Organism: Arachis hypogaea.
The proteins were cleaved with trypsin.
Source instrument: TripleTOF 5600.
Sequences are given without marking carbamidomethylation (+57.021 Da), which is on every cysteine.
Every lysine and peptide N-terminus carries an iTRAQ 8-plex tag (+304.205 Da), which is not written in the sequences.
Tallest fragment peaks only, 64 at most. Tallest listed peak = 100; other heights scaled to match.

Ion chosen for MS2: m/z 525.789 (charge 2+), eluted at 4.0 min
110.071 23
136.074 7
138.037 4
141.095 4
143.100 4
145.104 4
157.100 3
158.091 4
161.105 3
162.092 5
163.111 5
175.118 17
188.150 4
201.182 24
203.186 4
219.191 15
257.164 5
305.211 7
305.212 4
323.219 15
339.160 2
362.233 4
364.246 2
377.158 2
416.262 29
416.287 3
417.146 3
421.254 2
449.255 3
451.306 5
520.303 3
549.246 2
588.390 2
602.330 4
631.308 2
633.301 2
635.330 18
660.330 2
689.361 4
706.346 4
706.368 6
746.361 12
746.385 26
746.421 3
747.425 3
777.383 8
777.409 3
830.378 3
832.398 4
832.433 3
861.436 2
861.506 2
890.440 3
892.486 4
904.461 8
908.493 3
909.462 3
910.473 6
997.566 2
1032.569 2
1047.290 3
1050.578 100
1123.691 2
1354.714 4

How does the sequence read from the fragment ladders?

Taking the precursor at m/z 525.789 with its charge of 2+, we get a neutral mass of 1049.563 Da.

y series, read from the C-terminus, starting from water plus a proton (19.018):
y1 175.118: +156.100 = R
y(n) 416.262: +241.144 = a mass that would fit L/I + Q
y(n) 602.330: +186.068 = a mass that would fit W, or A + D, or E + G
y(n) 689.361: +87.031 = S
From the final y ion to the full peptide (MH+): 361.21 = G with the terminal +304.21

b ions, from the N-terminus, starting at a proton (1.007):
b1 362.233: +361.226 = G with the terminal +304.21
b3 520.303: +158.070 = a mass that would fit A + S, or G + T
b4 635.330: +115.027 = D
b5 706.368: +71.038 = A
b6 777.409: +71.041 = A
End of the b ladder to MH+ - H2O: 255.15 = a mass that would fit R + V

From b 520.303, y 602.330 and the neutral mass: 71.06 = A
From b 777.409, y 175.118 and the neutral mass: 99.05 = V

Spectrum assigned to GSADAAVR (calc. 1049.577 Da).

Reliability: 99%
Fragment ions:
158.091: y1-NH3
175.118: y1
257.164: y2-NH3
305.212: tag ion
362.233: b1
416.262: y4
520.303: b3
602.330: y6
635.330: b4
689.361: y7
706.368: b5
777.409: b6
1050.578: prec